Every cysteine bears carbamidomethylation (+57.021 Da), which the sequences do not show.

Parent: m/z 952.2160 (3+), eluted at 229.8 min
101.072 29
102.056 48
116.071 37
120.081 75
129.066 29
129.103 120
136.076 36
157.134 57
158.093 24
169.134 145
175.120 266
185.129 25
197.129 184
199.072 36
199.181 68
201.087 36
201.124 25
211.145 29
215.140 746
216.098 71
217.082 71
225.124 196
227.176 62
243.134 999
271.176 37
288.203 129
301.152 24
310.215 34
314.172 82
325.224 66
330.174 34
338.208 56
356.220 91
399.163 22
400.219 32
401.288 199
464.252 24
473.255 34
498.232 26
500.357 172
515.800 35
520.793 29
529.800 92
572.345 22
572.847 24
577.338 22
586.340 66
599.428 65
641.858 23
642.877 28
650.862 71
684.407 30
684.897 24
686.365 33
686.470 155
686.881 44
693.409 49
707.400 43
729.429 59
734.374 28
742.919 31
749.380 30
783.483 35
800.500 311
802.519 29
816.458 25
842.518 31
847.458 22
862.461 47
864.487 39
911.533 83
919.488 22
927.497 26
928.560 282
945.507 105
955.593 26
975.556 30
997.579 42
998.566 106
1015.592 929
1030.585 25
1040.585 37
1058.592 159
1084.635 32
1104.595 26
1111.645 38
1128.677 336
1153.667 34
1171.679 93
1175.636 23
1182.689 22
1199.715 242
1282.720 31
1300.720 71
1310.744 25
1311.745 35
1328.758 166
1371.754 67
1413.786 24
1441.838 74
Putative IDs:
1. ELLPVKKFESEILEAISQNSVVIIR: 0.99
Modifications: none | Elemental formula: C130H220N32O39 | Precursor mass error: +1.6 ppm | Source protein: ATP-dependent RNA helicase A (DHX9, Q08211) | Protein's organism: Homo sapiens | Measured neutral mass: 2853.626 Da
Assigned peaks: y(1) +R = 175.12 | y(2) +I = 288.20 | y(3) +I = 401.29 | y(4) +V = 500.36 | y(5) +V = 599.43 | y(7) +NS = 800.50 | y(8) +Q = 928.56 | y(9) +S = 1015.59 | y(10) +I = 1128.68 | y(11) +A = 1199.72 | y(12) +E = 1328.76 | y(13) +L = 1441.84 | b(2) +EL = 243.13 | b(3) +L = 356.22 | b(8) = 955.59 | b(9) +E = 1084.64 | b(10) +S = 1171.68 | b(10)++ = 586.34 | b(11) +E = 1300.72 | b(11)++ = 650.86 | b(12)++ +I = 707.40 | y(1)-NH3 = 158.09 | y(2)-NH3 = 271.18 | y(8)-NH3 = 911.53 | y(9)-H2O = 997.58 | y(9)-NH3 = 998.57 | y(10)-NH3 = 1111.65 | y(11)-NH3 = 1182.69 | y(12)-H2O = 1310.74 | b(2)-H2O = 225.12 | b(3)-H2O = 338.21 | b(10)-H2O = 1153.67 | b(10)-H2O++ = 577.34 | b(11)-H2O++ = 641.86 | a(1) = 102.06 | a(2) = 215.14 | internal AI-CO = 157.13 | internal PV-CO = 169.13 | internal AI = 185.13 | internal PV = 197.13 | internal ES-H2O = 199.07 | internal LL-CO = 199.18 | internal EA = 201.09 | internal IS = 201.12 | internal LP = 211.15 | internal SQ = 216.10 | internal ES = 217.08 | internal LL = 227.18 | internal NSV = 301.15 | internal LPV = 310.22 | internal LEA = 314.17 | internal PVK = 325.22 | internal AISQ = 400.22 | internal PVKKFE = 729.43 | Q immonium = 101.07 | F immonium = 120.08 | y(12)-H2O isotope = 1311.75

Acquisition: In terms of species, the sample is from Homo sapiens. Experimental condition: material: peripheral blood mononuclear cells; treatment: untreated control; extract: nuclear proteins; method: Q Exactive LC-MS/MS. Proteins were cut into peptides with trypsin. Fragmented by HCD.